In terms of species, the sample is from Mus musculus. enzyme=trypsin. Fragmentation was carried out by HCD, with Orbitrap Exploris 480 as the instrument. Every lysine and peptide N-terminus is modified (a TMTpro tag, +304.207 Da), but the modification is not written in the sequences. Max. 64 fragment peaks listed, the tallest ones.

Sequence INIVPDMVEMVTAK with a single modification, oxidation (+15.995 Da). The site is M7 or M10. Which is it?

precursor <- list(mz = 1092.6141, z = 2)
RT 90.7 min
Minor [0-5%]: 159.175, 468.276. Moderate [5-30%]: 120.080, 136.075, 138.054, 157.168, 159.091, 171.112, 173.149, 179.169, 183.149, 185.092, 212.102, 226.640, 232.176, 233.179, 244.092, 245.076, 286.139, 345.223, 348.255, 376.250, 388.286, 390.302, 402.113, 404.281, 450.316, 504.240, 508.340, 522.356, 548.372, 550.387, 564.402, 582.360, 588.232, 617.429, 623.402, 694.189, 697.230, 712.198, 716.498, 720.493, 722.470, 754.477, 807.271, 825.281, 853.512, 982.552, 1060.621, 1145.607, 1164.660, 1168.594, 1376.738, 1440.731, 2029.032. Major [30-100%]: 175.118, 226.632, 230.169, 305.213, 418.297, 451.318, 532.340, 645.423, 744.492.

It is M7, and not M10, that fits y5 at 853.512 and y6 at 982.552. M7 carries the modification: INIVPDM(ox)VEMVTAK.

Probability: 0.99
Fragment assignments:
- tag ion, 305.21
- a1, 390.30
- b1, 418.30
- y1, 451.32
- y2, 522.36
- b2, 532.34
- int PDM(ox)VE, 588.23
- a3, 617.43
- y3, 623.40
- b3, 645.42
- a4, 716.50
- y4, 722.47
- b4, 744.49
- y5, 853.51
- y6, 982.55
- p-CH4SO++, 1060.62
- y8-CH4SO, 1164.66
- y10-CH4SO, 1376.74
- y10, 1440.73